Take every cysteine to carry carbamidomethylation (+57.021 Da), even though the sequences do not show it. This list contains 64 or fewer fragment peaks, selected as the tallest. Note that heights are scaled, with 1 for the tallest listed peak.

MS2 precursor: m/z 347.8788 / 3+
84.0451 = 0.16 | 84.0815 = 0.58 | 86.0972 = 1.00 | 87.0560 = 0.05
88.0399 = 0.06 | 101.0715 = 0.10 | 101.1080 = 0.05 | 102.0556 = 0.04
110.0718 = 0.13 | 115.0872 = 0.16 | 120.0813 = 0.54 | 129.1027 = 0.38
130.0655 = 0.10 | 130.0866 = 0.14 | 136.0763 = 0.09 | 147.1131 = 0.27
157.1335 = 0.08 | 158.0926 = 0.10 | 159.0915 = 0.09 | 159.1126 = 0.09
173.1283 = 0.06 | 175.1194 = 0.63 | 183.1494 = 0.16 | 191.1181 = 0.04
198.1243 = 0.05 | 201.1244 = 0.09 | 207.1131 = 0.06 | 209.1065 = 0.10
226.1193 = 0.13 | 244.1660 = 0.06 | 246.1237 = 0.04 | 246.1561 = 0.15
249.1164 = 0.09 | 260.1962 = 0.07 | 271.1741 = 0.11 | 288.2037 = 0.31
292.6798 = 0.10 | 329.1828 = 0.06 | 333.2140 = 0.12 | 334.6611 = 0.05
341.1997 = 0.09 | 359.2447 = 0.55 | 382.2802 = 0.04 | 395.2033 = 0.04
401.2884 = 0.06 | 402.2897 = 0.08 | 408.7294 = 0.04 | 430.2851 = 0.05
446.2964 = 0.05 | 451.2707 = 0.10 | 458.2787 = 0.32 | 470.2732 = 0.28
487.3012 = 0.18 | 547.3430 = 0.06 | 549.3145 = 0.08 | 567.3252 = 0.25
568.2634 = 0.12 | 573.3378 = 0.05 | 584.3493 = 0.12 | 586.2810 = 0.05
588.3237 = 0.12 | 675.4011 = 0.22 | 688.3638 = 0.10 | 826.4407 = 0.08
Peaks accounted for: 84.0451 is immonium Q-NH3 | 84.0815 is immonium K-NH3 | 86.0972 is immonium L/I | 101.0715 is immonium Q | 101.1080 is a1 | 158.0926 is y1-NH3 | 175.1194 is y1 | 198.1243 is int(PQ-CO) | 226.1193 is int(PQ) | 271.1741 is y2-NH3 | 288.2037 is y2 | 292.6798 is y5^2 | 341.1997 is b3-H2O | 359.2447 is y3 | 430.2851 is a4 | 458.2787 is b4 | 470.2732 is y4-NH3 | 487.3012 is y4 | 567.3252 is y5-NH3 | 584.3493 is y5
Possible identities:
#1 KMVVPQALR (almost certain, 99%)
Precursor error: -1.8 ppm
Intensity explained: 53%
Bond coverage: 5 of 8
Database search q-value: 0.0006
From protein: 60S ribosomal protein L16 (SMACR_03924, A0A8S9A469)
Location: 119-127
Taxon: Sordaria macrospora
Measured neutral mass: 1040.615 Da
Order taken from the database: K1-V4

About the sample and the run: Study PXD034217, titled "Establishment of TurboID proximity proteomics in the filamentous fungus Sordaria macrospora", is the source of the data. Species of origin: Sordaria macrospora. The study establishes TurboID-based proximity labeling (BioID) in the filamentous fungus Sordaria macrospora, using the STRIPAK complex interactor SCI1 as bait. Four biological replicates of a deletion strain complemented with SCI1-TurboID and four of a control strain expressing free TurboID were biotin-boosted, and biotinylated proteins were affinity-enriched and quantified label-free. Experimental condition: material: mycelium; medium: Sordaria Westergaard's medium with 50 nM biotin and 40 mg/L arginine; time: 4 days growth; treatment: biotin boost 10 µM, 30 min; extract: biotin affinity purification (Strep-Tactin). enzyme=trypsin. Measurements were performed with Q Exactive HF as the instrument. Where isotope peaks gave a fragment's charge, it was converted to its singly charged m/z.